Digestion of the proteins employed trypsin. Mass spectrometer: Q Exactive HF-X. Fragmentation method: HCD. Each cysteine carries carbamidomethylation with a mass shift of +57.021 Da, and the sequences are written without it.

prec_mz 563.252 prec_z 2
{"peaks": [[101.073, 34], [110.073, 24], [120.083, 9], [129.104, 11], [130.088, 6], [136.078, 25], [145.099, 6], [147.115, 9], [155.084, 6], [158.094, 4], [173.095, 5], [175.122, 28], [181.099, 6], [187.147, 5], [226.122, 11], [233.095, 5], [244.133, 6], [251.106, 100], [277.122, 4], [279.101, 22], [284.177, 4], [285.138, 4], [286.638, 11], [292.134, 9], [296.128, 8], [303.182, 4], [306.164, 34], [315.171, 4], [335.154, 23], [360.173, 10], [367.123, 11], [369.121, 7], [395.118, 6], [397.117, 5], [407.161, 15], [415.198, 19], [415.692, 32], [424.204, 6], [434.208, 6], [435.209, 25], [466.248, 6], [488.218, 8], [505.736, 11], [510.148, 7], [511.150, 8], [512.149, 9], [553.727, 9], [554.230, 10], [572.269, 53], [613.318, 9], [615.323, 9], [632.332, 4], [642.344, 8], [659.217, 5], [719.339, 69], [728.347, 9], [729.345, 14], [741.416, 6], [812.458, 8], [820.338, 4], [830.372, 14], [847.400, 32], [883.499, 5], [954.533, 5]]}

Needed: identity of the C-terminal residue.
The residue is arginine (R).

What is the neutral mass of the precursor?
Result 1124.489 Da; calc: (m/z − 1.00728) × 2.

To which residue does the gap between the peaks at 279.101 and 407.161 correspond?
gap=128.060; residue=glutamine (Q); residue mass=128.059

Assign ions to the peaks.
101.073: imm(Q)
110.073: imm(H)
120.083: imm(F)
136.078: imm(Y)
158.094: y1-NH3
175.122: y1
251.106: a2
279.101: b2
285.138: FH internal
286.638: y4^2
292.134: YQ internal
306.164: y2
360.173: y5^2
407.161: b3
415.198: y6-H2O^2
415.692: y6-NH3^2
424.204: y6^2
435.209: y3
505.736: y7^2
554.230: b4
572.269: y4
719.339: y5
820.338: b6
830.372: y6-NH3
847.400: y6

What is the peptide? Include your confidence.
DYQFHEMR [99%]

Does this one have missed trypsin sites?
Count: 0.